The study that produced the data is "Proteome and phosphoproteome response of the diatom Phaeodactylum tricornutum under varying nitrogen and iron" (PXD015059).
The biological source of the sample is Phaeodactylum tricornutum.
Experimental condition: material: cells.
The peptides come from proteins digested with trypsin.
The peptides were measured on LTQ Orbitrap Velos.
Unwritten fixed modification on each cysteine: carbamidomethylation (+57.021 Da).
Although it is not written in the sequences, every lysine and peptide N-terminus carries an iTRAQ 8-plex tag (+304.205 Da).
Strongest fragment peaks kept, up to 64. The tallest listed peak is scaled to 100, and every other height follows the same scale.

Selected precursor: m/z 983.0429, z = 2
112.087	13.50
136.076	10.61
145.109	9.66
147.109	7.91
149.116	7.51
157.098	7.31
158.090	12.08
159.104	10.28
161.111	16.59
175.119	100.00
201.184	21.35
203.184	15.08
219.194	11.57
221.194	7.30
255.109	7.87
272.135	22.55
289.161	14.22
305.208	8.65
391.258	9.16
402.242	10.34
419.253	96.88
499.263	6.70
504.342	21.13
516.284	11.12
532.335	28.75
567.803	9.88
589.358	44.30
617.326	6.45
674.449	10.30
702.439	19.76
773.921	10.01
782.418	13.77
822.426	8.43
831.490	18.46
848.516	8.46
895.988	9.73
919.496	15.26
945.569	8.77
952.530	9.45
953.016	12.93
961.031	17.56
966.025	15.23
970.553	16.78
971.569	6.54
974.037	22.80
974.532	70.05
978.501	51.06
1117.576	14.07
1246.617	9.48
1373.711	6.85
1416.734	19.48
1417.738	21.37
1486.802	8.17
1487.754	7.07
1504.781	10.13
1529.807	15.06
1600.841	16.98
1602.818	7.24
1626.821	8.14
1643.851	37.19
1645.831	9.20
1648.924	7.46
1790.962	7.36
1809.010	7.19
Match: NLGIERPTYTNLNR, confident, 99%
PTMs: only the fixed ones; Chemical formula: C78[13C]7H141N26[15N]O26; Monoisotopic mass: 1964.0746 Da; Error: -1.7 ppm; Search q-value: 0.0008; Source protein: Tubulin alpha chain (Q5G916); Residues: 216-229; Protein's organism: Phaeodactylum tricornutum; Residues the ladder does not order: P7-Y9
Fragment annotation: imm(R-NH3) (112.087), imm(Y) (136.076), y1-NH3 (158.090), y1 (175.119), y2-NH3 (272.135), y2 (289.161), a1 (391.258), y3 (402.242), b1 (419.253), y4-NH3 (499.263), a2 (504.342), y4 (516.284), b2 (532.335), y9²⁺ (567.803), b3 (589.358), y5 (617.326), a4 (674.449), b4 (702.439), y13²⁺ (773.921), b11²⁺ (782.418), b5 (831.490), b13²⁺ (895.988), b6-NH3 (970.553), prec-H2O²⁺ (974.037), prec-NH3²⁺ (974.532), y8 (978.501), y9-NH3 (1117.576), y10-NH3 (1246.617), y12-NH3 (1416.734), y12-NH3+i (1417.738), y13-NH3 (1529.807), b13 (1790.962)